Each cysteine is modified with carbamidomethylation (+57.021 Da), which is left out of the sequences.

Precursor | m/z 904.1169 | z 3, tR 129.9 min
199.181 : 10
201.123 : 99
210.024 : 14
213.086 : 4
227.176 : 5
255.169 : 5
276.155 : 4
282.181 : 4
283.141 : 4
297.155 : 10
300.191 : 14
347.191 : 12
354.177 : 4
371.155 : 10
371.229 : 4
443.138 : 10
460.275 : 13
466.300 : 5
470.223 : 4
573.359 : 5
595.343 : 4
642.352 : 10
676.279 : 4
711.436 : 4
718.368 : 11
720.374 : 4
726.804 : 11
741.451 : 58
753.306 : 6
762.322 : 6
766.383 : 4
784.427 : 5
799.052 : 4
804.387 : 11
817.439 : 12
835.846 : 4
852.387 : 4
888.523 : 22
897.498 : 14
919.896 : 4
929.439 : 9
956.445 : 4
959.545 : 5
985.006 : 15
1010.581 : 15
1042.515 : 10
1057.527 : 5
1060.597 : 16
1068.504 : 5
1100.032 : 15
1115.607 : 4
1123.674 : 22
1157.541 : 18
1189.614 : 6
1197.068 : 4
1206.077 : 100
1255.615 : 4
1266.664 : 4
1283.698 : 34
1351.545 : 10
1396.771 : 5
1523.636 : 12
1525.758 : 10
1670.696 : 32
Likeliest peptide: SLVPDDDYLTRDMETAFPALLAEK
Conf.: 99%
Modifications: none
Calculated monoisotopic mass: 2709.3207 Da
Mass error: +3.0 ppm
Share of listed intensity explained: 60%
Bonds covered: 15 of 23
Species: Pseudomonas aeruginosa
Measured neutral mass: 2709.329 Da
Residues the ladder does not order: S1-L2, Y8-R11, D12-E14, P18-A19, E23-K24
Ions assigned: y2 at 276.16, y3 at 347.19, y4 at 460.28, y5 at 573.36, y7 at 741.45, y7^2 at 371.23, y8 at 888.52, y9 at 959.55, y10 at 1060.60, y13^2 at 718.37, y17^2 at 985.01, y18^2 at 1042.52, y19^2 at 1100.03, y20^2 at 1157.54, y21^2 at 1206.08, y21^3 at 804.39, y22^2 at 1255.62, b2 at 201.12, b3 at 300.19, y21-H2O^2 at 1197.07, b3-H2O at 282.18, internal-LL-CO at 199.18, internal-PD at 213.09, internal-LL at 227.18, internal-PDDD at 443.14, internal-PALLA at 466.30, internal-PALLAE at 595.34

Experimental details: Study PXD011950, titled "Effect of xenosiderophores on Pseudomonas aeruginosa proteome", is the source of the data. Sample origin: Pseudomonas aeruginosa PAO1. Experimental condition: strain: PAO1; material: cell lysate; medium: iron-starvation medium. The protease used was trypsin. Instrument of acquisition: Q Exactive.